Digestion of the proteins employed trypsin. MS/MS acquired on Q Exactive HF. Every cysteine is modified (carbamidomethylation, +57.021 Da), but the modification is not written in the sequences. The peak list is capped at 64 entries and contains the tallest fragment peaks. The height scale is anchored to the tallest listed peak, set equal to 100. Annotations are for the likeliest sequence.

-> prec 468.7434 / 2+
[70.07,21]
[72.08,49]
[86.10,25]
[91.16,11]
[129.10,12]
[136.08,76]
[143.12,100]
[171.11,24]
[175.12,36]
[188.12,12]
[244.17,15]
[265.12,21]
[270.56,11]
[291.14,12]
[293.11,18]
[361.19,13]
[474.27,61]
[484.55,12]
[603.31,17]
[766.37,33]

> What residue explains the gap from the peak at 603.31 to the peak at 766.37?
Gap of 163.06 observed, consistent with residue mass 163.06 for tyrosine (Y).

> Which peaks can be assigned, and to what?
175.12  y_1
361.19  y_3
474.27  y_4
603.31  y_5
766.37  y_6
171.11  b_2
143.12  a_2
265.12  int. YE-CO
293.11  int. YE
72.08  imm(V)
86.10  imm(L/I)
136.08  imm(Y)

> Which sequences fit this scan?
  AVYELGER [0.99]

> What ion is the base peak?
The ion a_2 accounts for m/z 143.12: the first 2 residues (AV), charge 1+, minus CO.

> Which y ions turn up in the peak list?
y1, y3, y4, y5 and y6.

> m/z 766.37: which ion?
The peak at m/z 766.37 is y_6: the last 6 residues (YELGER), charge 1+.

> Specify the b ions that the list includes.
b2.